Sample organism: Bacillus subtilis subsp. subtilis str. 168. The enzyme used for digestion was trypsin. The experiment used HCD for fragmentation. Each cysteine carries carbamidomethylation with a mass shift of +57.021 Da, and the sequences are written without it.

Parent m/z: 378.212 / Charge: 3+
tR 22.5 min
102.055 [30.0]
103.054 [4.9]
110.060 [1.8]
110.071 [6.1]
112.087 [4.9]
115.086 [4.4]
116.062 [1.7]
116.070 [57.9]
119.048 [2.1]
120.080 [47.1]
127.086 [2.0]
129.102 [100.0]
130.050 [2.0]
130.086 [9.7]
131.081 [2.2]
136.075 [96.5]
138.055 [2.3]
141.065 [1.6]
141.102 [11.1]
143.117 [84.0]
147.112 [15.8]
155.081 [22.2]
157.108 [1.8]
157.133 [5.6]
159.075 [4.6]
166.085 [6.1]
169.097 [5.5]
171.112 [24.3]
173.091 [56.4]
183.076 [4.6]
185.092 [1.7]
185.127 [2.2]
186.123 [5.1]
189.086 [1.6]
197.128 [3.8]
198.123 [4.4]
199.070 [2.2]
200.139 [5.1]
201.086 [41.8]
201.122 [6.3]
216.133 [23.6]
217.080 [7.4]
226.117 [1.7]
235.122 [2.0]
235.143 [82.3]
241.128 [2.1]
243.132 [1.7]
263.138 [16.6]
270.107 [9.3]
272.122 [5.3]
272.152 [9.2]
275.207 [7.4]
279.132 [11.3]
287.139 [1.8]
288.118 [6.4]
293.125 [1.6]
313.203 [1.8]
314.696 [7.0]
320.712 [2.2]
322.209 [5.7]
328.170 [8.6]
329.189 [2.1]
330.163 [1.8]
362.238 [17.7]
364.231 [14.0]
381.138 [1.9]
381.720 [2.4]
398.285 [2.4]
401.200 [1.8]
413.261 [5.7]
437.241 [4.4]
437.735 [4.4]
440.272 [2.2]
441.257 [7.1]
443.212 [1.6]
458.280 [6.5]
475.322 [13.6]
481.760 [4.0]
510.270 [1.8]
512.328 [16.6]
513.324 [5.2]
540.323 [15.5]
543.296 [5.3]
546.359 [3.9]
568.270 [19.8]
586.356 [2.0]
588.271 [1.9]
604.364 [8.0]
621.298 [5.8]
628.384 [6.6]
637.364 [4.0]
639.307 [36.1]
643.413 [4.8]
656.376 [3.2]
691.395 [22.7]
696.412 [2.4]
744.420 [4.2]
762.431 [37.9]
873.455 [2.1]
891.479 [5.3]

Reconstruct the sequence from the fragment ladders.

Taking the precursor at m/z 378.212 with its charge of 3+, we get a neutral mass of 1131.614 Da.

y ladder from the C-terminus, baseline water + proton = 19.018:
y1 147.112: +128.094 = K
y2 275.207: +128.095 = K
y3 362.238: +87.031 = S
y4 475.322: +113.084 = L/I
y5 604.364: +129.042 = E
y6 691.395: +87.031 = S
y7 762.431: +71.036 = A
y8 891.479: +129.048 = E
From the last y ion to the intact peptide (MH+): 241.14 = a mass that would fit L/I + Q

Combined: [241.14 Da]EASELSKK. These steps give only the mass of each gap. Leu and Ile weigh the same, so both are written L.

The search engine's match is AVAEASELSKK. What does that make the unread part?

241.14 Da is AVA, whose residues add up to 241.143.
The whole peptide comes to 1131.614 Da, against 1131.614 measured.

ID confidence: very strong, 99%
Fragment annotation: {"102.06": "imm(E)", "129.10": "y1-H2O+", "130.09": "y1-NH3+", "143.12": "a2+", "147.11": "y1+", "171.11": "b2+", "270.11": "internal EAS-H2O", "272.12": "internal AEA", "275.21": "y2+", "288.12": "internal EAS", "330.16": "internal SEL", "362.24": "y3+", "381.72": "y7++", "401.20": "internal ASEL", "475.32": "y4+", "481.76": "y9++", "586.36": "y5-H2O+", "604.36": "y5+", "691.40": "y6+", "744.42": "y7-H2O+", "762.43": "y7+", "891.48": "y8+"}